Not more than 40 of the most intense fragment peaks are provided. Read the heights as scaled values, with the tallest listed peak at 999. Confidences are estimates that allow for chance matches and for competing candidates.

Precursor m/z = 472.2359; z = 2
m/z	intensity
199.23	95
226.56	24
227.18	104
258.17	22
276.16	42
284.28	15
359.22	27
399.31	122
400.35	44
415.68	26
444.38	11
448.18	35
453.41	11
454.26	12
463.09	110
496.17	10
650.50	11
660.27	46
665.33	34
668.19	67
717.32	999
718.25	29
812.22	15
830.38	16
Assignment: LIGPDGDEK
Reliability: 99%
Theoretical neutral mass: 942.4658 Da
Share of listed intensity explained: 83%
Backbone bonds with an ion: 5 of 8
Organism: Oryza sativa
Peaks accounted for: y7 at 717.32, parent-H2O++ at 463.09, b2 at 227.18, a2 at 199.23, b7 at 668.19, y6 at 660.27, y2 at 276.16, y4 at 448.18, y7 13C at 718.25, y7++ at 359.22, y8++ at 415.68, y2-H2O at 258.17

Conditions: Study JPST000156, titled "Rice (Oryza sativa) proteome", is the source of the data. Source species: Oryza sativa. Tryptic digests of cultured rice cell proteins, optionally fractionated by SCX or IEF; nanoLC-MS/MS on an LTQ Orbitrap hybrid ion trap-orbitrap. Recorded for this sample: material: undifferentiated cultured cells; extract: tryptic digest; fraction: IEF fraction 1. The protease used was trypsin. The spectra were recorded on LTQ Orbitrap. Fragment m/z values are accurate only to about 0.5.